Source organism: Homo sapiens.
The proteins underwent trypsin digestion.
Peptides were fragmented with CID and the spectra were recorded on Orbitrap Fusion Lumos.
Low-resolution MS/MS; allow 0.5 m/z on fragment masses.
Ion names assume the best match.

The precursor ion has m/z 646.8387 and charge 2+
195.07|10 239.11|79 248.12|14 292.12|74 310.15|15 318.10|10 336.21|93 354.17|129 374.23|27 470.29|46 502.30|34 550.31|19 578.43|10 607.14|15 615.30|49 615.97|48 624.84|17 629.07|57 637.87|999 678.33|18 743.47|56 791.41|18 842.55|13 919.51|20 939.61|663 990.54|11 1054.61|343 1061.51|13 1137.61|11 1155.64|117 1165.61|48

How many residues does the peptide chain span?
Number of residues: 12.

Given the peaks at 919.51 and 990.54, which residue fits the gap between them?
Taking the difference yields 71.03, in agreement with alanine (A), residue mass 71.04.

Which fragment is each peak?
239.11 → b2
336.21 → b3-H2O
354.17 → b3
374.23 → y4
470.29 → y9^2+
502.30 → y5
550.31 → b5
615.30 → y6
637.87 → precursor-H2O^2+
678.33 → b6
743.47 → y7
791.41 → b7
919.51 → b8
939.61 → y9
990.54 → b9
1054.61 → y10
1137.61 → y11-H2O
1155.64 → y11

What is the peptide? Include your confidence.
#1 HTDPVQLQAAGR 99%

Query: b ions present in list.
b2, b3, b5, b6, b7, b8 and b9.

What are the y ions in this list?
y4, y5, y6, y7, y9, y10 and y11.

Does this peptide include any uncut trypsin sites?
None.